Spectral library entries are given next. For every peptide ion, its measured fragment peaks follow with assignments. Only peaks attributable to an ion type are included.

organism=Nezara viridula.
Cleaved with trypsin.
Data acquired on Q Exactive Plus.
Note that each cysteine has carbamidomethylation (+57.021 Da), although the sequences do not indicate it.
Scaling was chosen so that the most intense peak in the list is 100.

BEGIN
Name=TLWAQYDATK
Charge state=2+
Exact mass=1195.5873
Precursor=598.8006
Mass  Relative [%]  annotation
84.045  6  imm. Q-NH3
84.081  8  imm. K-NH3
86.097  33  imm. L/I
101.071  11  imm. Q
129.102  23  y1-H2O
136.075  8  imm. Y
147.113  6  y1
159.091  62  imm. W
187.071  16  internal-DA
187.144  100  a2
215.139  24  b2
230.128  7  internal-WA-CO
258.123  7  internal-WA
319.197  7  y3
401.215  5  b3
434.224  8  y4
483.220  15  y8-NH3^2
491.736  5  y8^2
707.329  4  y6-H2O
708.323  8  y6-NH3
725.343  18  y6
796.383  49  y7
982.461  51  y8
END
How sure: confident

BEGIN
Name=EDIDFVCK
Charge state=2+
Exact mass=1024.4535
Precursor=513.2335
Mass  Relative [%]  annotation
72.081  9  imm. V
84.045  13  imm. E-H2O
84.081  8  imm. K-NH3
86.097  100  imm. L/I
102.055  15  a1
120.081  12  imm. F
129.102  19  y1-H2O
130.086  7  y1-NH3
133.042  3  imm. C(cam)
147.113  14  y1
201.123  7  internal-DI-CO
217.081  7  a2
227.065  15  b2-H2O
229.118  7  internal-DI
245.076  16  b2
263.102  7  internal-DF
307.142  39  y2
340.149  3  b3-H2O
362.170  5  internal-DFV
406.212  18  y3
455.179  11  b4-H2O
553.278  21  y4
668.305  43  y5
781.388  8  y6
END
How sure: confident

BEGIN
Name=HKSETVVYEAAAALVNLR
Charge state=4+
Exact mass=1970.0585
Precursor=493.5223
Mass  Relative [%]  annotation
136.076  34  imm. Y
143.081  7  internal-AA
157.133  9  internal-AL-CO
175.119  18  y1
185.129  8  internal-AL
201.123  7  internal-TV
288.203  8  y2
293.113  19  internal-YE
364.150  13  internal-YEA
385.220  7  y3-NH3
402.245  45  y3
501.314  100  y4
537.265  20  b9^2
563.780  7  b10-H2O^2
572.784  36  b10^2
608.303  24  b11^2
614.397  62  y5
643.818  10  b12^2
682.352  11  b6
685.433  50  y6
756.471  29  y7
781.419  18  b7
END
How sure: confident

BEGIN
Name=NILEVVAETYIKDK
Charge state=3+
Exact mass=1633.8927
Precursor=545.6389
Mass  Relative [%]  annotation
129.102  9  y1-H2O
136.075  3  imm. Y
147.113  4  y1
171.149  8  internal-VV-CO
199.144  4  internal-VV
200.139  100  a2
201.123  11  internal-EV-CO
215.138  13  internal-LE-CO
228.133  25  b2
229.118  4  internal-EV
243.133  45  internal-LE
262.139  3  y2
342.201  18  internal-LEV
390.234  10  y3
484.256  4  y8^2
503.317  3  y4
533.791  4  y9^2
583.326  11  y10^2
638.846  7  y11-H2O^2
647.847  9  y11^2
666.381  11  y5
704.392  12  y12^2
767.428  12  y6
896.475  14  y7
967.510  38  y8
1066.579  21  y9
1165.646  7  y10
1166.644  9  y10 13C
END
How sure: confident